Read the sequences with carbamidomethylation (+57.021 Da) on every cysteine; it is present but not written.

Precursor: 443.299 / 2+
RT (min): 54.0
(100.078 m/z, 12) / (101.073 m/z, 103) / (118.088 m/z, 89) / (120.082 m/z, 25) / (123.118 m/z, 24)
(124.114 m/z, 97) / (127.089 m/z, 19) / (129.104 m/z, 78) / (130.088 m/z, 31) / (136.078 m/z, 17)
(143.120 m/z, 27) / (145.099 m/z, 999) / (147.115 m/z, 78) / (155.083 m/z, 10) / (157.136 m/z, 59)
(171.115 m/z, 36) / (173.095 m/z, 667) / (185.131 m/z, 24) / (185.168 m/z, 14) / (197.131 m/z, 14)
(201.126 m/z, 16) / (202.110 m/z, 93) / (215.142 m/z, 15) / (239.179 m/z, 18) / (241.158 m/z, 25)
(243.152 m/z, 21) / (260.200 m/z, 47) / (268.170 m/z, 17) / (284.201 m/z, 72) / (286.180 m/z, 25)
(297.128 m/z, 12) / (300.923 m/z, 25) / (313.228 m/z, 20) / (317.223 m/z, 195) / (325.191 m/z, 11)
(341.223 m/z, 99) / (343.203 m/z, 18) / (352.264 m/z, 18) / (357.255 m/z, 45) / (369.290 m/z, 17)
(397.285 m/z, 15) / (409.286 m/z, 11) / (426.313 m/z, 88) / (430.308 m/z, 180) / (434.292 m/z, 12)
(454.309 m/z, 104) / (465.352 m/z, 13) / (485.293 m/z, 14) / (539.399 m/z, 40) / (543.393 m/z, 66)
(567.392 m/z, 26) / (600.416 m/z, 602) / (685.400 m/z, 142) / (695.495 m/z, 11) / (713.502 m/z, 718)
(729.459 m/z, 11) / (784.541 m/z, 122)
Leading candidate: TALGILGLK, probability 99%
PTMs: none | Molecular formula: C41H76N10O11 | Calculated mass: 884.5695 Da | Intensity explained: 79% | Bond coverage: 8 of 8 | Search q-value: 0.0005 | Precursor neutral mass: 884.583 Da | Stretches of unproven order: none
Interpreted peaks: y1-H2O (129.104), y1-NH3 (130.088), internal LG-CO (143.120), a2 (145.099), y1 (147.115), b2-H2O (155.083), internal AL-CO (157.136), internal LG (171.115), b2 (173.095), internal AL (185.131), y2 (260.200), b3-H2O (268.170), internal LGI (284.201), b3 (286.180), y3 (317.223), b4-H2O (325.191), internal GILG (341.223), b4 (343.203), y7^2+ (357.255), internal LGIL (397.285), y4 (430.308), precursor-H2O^2+ (434.292), y5 (543.393), y6 (600.416), y7 (713.502), y8 (784.541)

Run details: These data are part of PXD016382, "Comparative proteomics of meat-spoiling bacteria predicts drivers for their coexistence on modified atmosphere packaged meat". The sample: material: bacterial cells; medium: meat simulation medium; time: exponential growth phase. Protease for the digest: trypsin. Acquired on Q Exactive HF-X with HCD.